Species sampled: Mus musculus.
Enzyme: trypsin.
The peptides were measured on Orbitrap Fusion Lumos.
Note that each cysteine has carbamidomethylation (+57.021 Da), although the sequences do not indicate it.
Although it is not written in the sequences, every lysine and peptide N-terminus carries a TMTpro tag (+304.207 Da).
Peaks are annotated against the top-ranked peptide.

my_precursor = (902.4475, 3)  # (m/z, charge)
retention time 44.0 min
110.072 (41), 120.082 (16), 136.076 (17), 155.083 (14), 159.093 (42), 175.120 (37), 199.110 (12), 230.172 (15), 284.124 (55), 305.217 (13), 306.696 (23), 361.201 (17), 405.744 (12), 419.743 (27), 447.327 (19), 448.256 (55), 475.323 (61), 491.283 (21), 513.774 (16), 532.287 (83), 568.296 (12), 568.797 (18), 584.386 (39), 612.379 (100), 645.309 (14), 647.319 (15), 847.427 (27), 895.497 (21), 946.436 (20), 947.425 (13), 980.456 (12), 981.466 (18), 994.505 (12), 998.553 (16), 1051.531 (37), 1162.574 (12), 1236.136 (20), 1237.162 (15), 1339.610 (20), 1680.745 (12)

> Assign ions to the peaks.
612.38 = b3, 532.29 = y6, 475.32 = b2, 448.26 = b6(2+), 284.12 = int. PEG, 159.09 = immonium W, 110.07 = immonium H, 584.39 = a3, 175.12 = y1, 1051.53 = y11, 419.74 = b5(2+), 847.43 = y9, 306.70 = b3(2+), 895.50 = b6, 1339.61 = y13, 447.33 = a2, 120.08 = immonium F, 513.77 = b7(2+), 647.32 = y7, 155.08 = int. PG, 305.22 = cleaved tag, 994.51 = y10, 1162.57 = y12-NH3

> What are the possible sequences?
GIHPEGMPGWCQGFSLDGGSGVR
How sure: 90%
Other candidates: -

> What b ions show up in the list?
b2, b3, b5, b6 and b7.

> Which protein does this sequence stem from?
Vacuolar protein sorting 13D (Vps13d, B1ART2), residues 3342 to 3364.